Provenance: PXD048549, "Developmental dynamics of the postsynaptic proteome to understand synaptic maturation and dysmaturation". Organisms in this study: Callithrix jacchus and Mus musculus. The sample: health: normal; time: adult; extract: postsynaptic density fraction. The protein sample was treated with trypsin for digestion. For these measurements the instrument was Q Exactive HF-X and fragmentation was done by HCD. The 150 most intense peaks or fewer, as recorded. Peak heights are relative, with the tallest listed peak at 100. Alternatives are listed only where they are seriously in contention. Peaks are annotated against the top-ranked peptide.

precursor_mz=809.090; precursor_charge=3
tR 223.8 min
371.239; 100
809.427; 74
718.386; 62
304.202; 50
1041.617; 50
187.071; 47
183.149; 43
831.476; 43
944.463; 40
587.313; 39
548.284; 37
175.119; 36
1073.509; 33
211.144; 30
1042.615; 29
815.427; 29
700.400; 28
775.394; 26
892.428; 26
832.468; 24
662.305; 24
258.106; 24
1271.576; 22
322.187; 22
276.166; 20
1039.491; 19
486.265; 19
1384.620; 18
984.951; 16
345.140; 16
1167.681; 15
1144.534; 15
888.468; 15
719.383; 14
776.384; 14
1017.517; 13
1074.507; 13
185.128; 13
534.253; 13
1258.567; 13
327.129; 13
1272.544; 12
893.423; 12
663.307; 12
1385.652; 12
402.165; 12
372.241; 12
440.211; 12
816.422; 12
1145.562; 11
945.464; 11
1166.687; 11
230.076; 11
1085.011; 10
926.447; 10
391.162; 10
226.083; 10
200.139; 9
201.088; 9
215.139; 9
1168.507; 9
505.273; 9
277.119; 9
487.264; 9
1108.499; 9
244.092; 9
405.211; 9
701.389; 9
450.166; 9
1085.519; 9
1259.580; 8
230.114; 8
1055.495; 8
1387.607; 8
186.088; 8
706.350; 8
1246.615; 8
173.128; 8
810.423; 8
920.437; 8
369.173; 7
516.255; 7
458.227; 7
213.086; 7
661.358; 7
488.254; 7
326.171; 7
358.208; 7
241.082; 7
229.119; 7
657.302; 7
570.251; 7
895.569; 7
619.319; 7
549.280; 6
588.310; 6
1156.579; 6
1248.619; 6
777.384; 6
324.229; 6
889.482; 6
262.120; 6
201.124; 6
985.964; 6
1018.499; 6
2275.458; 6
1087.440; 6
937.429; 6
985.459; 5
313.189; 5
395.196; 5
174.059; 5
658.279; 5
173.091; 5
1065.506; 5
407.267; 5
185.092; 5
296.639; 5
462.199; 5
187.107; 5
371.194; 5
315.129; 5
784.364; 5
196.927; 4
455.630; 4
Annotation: y1 (175.119), b2 (185.128), y2 (322.187), y4 (548.284), y5 (661.358), y6 (718.386), y6 iso1 (719.383), y7 (831.476), y9 (1041.617), y9 iso1 (1042.615), b10 (1108.499), y20++ (1156.579), b11 (1271.576), b12 (1384.620)
Candidates:
1. IANDNSLNHEYLPILGLPEFR (99%)
Formula: C110H169N29O33
Calculated monoisotopic mass: 2424.2438 Da
Intensity explained: 20%
Backbone bonds with an ion: 11 of 20
From protein: Aspartate aminotransferase (GOT1, F7HWA1)
Location: 83-103
Observed mass: 2424.248 Da